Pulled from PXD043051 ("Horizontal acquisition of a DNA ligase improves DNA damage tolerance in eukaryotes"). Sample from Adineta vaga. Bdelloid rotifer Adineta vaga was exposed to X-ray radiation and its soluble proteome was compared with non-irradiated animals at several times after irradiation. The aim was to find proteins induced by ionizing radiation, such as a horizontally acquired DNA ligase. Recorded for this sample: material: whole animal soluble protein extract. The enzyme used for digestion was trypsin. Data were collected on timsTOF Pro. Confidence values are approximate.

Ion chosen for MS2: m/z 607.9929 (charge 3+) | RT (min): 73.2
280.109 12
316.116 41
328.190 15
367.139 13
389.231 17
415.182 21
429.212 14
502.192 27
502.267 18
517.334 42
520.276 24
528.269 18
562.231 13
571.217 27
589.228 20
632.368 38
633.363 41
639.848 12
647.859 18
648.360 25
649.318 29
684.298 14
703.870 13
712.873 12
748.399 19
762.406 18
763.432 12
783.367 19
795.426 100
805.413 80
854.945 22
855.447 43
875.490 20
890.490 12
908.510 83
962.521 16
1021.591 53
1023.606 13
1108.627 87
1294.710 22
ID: IVDAEWSILYS(+27.99)KLEK
ID confidence: 90%
Elemental formula: C85H132N18O26
Calculated mass: 1820.9560 Da
Mass error: +0.5 ppm
Share of listed intensity explained: 70%
Backbone bonds with an ion: 10 of 14
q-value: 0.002
Precursor neutral mass: 1820.957 Da
Order not fixed by the main ion series: A4-E5, K12-K15
Peak identities:
int. DAE 316.116
b3 328.190
int. VDAE 415.182
int. DAEW 502.192
y4 517.334
int. LYS(+27.99)K 520.276
b5 528.269
y5 632.368
y10^2 647.859
y10^2+i 648.360
y11-NH3^2 703.870
b7-H2O 783.367
y6 795.426
y13^2 805.413
y14^2 854.945
y14^2+i 855.447
y7-H2O 890.490
y7 908.510
y8 1021.591
y9 1108.627
y10 1294.710